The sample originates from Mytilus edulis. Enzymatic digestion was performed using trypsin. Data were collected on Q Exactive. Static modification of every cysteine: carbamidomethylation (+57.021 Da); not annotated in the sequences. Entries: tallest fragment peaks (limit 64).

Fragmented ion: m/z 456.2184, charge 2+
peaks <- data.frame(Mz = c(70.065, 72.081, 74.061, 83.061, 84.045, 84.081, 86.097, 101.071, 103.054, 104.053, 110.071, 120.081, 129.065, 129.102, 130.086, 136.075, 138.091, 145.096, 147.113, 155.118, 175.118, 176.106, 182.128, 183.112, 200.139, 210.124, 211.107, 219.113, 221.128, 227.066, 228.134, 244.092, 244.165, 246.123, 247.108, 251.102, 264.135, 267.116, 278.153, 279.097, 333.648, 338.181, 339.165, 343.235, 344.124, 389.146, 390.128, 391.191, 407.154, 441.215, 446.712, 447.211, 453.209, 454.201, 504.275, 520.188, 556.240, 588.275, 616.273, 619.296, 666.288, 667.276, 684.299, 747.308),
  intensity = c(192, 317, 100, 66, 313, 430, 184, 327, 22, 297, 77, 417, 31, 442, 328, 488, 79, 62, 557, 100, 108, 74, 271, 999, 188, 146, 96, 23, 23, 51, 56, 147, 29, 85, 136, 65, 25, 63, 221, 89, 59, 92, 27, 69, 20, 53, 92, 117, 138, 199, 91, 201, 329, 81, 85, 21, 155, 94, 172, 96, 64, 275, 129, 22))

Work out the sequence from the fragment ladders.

The precursor at m/z 456.2184 with charge 2+ has a neutral mass of 910.422 Da.

Here is the y series, read from the C-terminus and starting from water plus a proton (19.018):
y1 147.113: +128.095 = K
y2 278.153: +131.040 = M
y3 441.215: +163.062 = Y
y4 556.240: +115.025 = D
y5 684.299: +128.059 = Q
From the final y ion to the whole peptide (MH+): 227.13 = a gap that could be A + R, or L/I + N, or Q + V

That gives <227.13>QDYMK; these steps do not settle the rest.

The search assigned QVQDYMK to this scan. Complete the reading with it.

227.13 Da is QV, whose residues add up to 227.127.
Peptide mass: 910.422 Da (calculated).

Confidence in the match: 99%
Peak identities:
147.113	y1
136.075	imm Y
129.102	y1-H2O
84.081	imm K-NH3
453.209	b4-H2O
130.086	y1-NH3
101.071	a1
72.081	imm V
84.045	imm Q-NH3
104.053	imm M
667.276	y5-NH3
278.153	y2
447.211	precursor-H2O 2+
441.215	y3
200.139	a2
616.273	b5-H2O
556.240	y4
244.092	internal QD
210.124	b2-H2O
407.154	internal QDY
684.299	y5
211.107	b2-NH3
338.181	b3-H2O
279.097	internal DY
251.102	internal DY-CO
666.288	y5-H2O
333.648	y5-H2O 2+
228.134	b2
339.165	b3-NH3
747.308	b6-H2O